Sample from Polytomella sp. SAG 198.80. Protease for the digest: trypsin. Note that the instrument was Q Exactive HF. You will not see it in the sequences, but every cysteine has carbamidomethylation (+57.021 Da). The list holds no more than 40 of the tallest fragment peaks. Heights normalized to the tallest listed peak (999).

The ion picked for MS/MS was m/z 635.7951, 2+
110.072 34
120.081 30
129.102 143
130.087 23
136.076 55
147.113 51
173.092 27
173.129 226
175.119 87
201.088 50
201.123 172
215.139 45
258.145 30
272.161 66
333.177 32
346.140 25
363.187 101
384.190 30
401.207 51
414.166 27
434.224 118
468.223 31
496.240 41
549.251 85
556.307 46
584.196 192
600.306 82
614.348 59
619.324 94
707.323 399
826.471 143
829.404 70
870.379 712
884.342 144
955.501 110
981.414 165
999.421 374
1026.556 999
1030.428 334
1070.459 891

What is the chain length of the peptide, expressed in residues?
Length: 12 residues.

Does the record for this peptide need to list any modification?
No, there is none to report.

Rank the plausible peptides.
SLAEYASDASEK - 99%

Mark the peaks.
129.102 = y1-18, 130.087 = y1-17, 136.076 = imm(Y), 147.113 = y1, 173.092 = AE-28 internal, 173.129 = a2, 201.088 = AE internal, 201.123 = b2, 258.145 = y2-18, 272.161 = b3, 363.187 = y3, 401.207 = b4, 434.224 = y4, 549.251 = y5, 707.323 = y7, 870.379 = y8, 981.414 = y9-18, 999.421 = y9, 1070.459 = y10

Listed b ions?
b2, b3 and b4.

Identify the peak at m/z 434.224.
The m/z 434.224 peak is y4, meaning the last 4 residues (ASEK), charge 1+.

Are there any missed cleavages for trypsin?
It has none.